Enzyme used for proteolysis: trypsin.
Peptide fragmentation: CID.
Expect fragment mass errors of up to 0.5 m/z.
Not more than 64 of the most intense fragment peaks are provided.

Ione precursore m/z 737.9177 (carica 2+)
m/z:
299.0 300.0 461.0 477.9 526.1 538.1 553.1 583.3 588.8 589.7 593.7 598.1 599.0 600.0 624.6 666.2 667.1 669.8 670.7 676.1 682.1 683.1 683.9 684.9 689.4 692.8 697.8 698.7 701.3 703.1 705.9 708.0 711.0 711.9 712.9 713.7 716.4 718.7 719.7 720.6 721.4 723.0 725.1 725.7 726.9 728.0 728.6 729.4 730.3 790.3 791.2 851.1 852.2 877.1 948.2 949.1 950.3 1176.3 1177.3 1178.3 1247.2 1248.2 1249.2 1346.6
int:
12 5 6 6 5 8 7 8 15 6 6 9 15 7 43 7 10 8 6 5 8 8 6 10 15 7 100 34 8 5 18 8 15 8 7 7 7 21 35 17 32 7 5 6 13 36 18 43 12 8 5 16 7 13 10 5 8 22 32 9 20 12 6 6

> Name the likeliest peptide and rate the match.
KVAPEVIAEYTVR
ID confidence: 0.99
Runners-up: none close

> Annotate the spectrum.
m/z 538.1: y4
m/z 667.1: y5 +E
m/z 851.1: y7 +IA
m/z 950.3: y8 +V
m/z 1176.3: y10 +PE
m/z 588.8: y10²⁺
m/z 1247.2: y11 +A
m/z 624.6: y11²⁺
m/z 1346.6: y12 +V
m/z 299.0: b3 +KVA
m/z 790.3: b8-H2O
m/z 728.6: p-H2O²⁺
m/z 852.2: y7 13C
m/z 1248.2: y11 13C

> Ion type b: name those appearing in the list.
b3.